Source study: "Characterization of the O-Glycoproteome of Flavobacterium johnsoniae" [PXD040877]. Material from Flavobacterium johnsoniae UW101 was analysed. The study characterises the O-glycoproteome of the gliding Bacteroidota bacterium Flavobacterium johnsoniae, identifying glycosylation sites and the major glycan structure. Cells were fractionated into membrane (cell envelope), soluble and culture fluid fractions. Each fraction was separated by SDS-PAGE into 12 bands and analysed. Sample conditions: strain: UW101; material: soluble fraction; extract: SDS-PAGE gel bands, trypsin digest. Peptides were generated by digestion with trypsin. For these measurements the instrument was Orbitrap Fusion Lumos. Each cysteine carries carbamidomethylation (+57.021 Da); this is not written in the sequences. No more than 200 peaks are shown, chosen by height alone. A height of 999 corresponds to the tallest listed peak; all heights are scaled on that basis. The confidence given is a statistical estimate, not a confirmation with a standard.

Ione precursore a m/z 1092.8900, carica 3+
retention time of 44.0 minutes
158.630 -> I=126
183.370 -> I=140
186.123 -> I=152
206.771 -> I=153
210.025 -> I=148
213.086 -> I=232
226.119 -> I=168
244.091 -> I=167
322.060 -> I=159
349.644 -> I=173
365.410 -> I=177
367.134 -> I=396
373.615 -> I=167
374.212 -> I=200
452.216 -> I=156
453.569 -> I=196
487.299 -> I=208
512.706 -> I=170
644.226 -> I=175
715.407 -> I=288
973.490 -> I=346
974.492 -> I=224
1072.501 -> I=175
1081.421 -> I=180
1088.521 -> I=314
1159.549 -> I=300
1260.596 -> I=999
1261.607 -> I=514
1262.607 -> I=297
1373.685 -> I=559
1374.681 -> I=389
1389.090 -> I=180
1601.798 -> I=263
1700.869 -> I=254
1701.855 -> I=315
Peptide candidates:
1) ETASLDKYLQEIGKVDLITADEEVELAQR, 90%
Chemical formula: C142H234N36O52 | Precursor mass error: -8.9 ppm | Intensity explained: 61% | Bond coverage: 10 of 28 | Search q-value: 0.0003 | Protein: RNA polymerase, sigma 70 subunit, RpoD family (Fjoh_1433, A5FK06) | Location: 14-42 | Neutral mass: 3275.648 Da | Order taken from the database: E1-K14, D16-L17, V24-E25, A27-R29
Annotated peaks: y3+ at 374.212 | y4+ at 487.299 | y6+ at 715.407 | y8+ at 973.490 | y9+ at 1088.521 | y10+ at 1159.549 | y11+ at 1260.596 | y12+ at 1373.685 | y14+ at 1601.798 | y15+ at 1700.869 | b2-H2O+ at 213.086 | int. GK at 186.123 | y8+ isotope at 974.492 | y11+ isotope at 1261.607 | y11+ 2nd isotope at 1262.607 | y12+ isotope at 1374.681